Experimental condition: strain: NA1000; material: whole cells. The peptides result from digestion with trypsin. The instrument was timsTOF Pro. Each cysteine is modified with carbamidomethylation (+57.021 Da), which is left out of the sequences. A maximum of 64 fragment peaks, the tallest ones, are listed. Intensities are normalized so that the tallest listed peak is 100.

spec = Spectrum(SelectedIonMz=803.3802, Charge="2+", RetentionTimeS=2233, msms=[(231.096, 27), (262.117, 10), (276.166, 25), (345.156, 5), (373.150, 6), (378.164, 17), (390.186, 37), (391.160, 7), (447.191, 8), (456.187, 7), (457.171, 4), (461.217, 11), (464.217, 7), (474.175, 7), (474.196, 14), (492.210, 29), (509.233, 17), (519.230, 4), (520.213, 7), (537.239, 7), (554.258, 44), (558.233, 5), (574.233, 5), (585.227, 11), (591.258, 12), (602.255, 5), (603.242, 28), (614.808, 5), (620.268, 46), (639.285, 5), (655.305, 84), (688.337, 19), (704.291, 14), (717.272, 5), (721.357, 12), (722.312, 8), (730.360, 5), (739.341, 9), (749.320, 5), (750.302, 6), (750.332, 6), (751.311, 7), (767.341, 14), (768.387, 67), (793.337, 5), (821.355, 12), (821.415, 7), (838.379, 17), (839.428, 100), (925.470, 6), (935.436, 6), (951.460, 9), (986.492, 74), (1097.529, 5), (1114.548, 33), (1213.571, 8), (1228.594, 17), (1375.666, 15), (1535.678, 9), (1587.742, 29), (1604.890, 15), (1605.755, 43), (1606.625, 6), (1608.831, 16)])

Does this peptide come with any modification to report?
Modifications to report: none.

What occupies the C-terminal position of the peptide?
R, arginine.

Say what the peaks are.
y2 +TR at 276.166, y4 +YD at 554.258, y5 +T at 655.305, y6 +L at 768.387, y7 +A at 839.428, y8 +F at 986.492, y9 +Q at 1114.548, y10 +N at 1228.594, y10 2+ at 614.808, y11 +F at 1375.666, y11 2+ at 688.337, b2 +TE at 231.096, b3 +F at 378.164, b4 +N at 492.210, b5 +Q at 620.268, b6 +F at 767.341, b7 +A at 838.379, b8 +L at 951.460, y4-NH3 at 537.239, y7-H2O at 821.415, y9-NH3 at 1097.529, b4-H2O at 474.196, b5-H2O at 602.255, b5-NH3 at 603.242, b6-H2O at 749.320, b6-NH3 at 750.302, b7-NH3 at 821.355, a4 at 464.217, a6 at 739.341, precursor at 1605.755, internal FN at 262.117, internal EFN-H2O at 373.150, internal EFN at 391.160, internal NQFA at 461.217

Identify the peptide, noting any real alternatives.
TEFNQFALTYDTR
Est. probability: 99%